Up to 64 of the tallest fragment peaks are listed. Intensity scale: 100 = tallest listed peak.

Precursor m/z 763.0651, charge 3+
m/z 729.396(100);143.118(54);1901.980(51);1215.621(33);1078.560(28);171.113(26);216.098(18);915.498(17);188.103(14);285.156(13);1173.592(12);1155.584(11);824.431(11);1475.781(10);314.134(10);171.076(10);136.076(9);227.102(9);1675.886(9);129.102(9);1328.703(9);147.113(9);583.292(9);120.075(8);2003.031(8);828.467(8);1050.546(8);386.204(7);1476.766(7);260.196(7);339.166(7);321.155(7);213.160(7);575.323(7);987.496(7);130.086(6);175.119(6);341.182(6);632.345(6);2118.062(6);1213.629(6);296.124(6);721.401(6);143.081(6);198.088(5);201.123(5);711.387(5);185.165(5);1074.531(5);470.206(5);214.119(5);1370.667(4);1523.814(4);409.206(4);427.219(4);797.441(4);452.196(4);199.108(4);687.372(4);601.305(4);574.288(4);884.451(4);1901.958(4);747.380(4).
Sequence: AVNTPESIFLHYSVPGPSMLK - 99%
Mods: none
Matched intensity: 77%
Backbone bonds with an ion: 15 of 20
Protein match: Methane monooxygenase (MELA_02441, A0A564ZMG2)
Protein positions: 74-94
Protein's organism: Candidatus Methylomirabilis
Ion assignments:
y(1)-18	129.102
y(1)-17	130.086
imm(Y)	136.076
a(2)	143.118
y(1)	147.113
b(2)	171.113
int. NT-28	188.103
int. NT-18	198.088
int. TP	199.108
int. SI	201.123
int. VN	214.119
int. NT	216.098
int. PE	227.102
y(2)	260.196
b(3)	285.156
int. PES-18	296.124
int. PES	314.134
int. PGPS	339.166
int. SVPG	341.182
b(4)	386.204
int. PESI	427.219
int. PGPSM	470.206
int. PESIF	574.288
y(5)	575.323
int. PGPSML	583.292
y(6)	632.345
int. PESIFL	687.372
y(7)-18	711.387
y(7)	729.396
y(8)	828.467
y(9)	915.498
y(10)	1078.560
y(11)	1215.621
y(12)	1328.703
y(13)	1475.781
y(15)	1675.886
y(17)	1901.980
y(18)	2003.031

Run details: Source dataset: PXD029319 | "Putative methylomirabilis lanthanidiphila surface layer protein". The sample was sourced from Candidatus Methylomirabilis lanthanidiphila. The sample: material: enriched S-layer patches from bioreactor enrichment culture; medium: nitrite mineral medium with methane; extract: S-layer enrichment (SDS boiling, ultracentrifugation). The peptides come from proteins digested with trypsin. Mass spectrometer: Q Exactive.